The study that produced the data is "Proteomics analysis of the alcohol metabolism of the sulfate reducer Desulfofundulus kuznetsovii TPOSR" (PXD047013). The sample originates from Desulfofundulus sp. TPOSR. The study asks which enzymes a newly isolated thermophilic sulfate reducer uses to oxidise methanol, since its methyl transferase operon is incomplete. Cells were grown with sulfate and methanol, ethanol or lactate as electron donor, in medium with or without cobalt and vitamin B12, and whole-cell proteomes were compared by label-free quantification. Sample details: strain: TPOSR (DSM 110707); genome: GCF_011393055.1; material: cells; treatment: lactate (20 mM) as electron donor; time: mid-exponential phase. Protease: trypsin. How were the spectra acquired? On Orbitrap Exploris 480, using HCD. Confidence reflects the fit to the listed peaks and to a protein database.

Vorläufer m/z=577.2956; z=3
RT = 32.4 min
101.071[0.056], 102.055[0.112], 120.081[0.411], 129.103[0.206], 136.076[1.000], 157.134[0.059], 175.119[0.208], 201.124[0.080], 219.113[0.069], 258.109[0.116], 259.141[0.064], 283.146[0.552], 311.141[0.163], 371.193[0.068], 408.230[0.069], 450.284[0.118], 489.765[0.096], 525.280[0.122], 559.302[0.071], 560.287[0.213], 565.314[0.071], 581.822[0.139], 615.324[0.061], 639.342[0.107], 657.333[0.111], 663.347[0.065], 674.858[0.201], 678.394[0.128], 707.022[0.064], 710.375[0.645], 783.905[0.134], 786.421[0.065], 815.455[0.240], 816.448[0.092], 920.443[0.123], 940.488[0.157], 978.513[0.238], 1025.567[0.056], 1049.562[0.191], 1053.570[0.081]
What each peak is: 136.076: imm. Y; 710.375: y12++; 283.146: a2; 120.081: imm. F; 815.455: y6; 978.513: y7; 175.119: y1; 674.858: y11++; 1049.562: y8; 311.141: b2; 581.822: y9++; 783.905: y13++; 678.394: y5; 525.280: y8++; 450.284: y3; 258.109: int. AAD; 639.342: y10++; 489.765: y7++; 565.314: y4; 219.113: int. FA; 408.230: y6++; 371.193: int. AADI
Call: YFAADIAYHLDKFR - 0.99
Precursor mass error: +1.5 ppm | Cleavages seen: 12 of 13 | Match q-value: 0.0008 | From protein: Arginine--tRNA ligase (argS, A0A1M6KBN1) | Precursor neutral mass: 1728.865 Da | Cleavage: one end was not made by the enzyme | Residues whose order the peaks leave open: K12-F13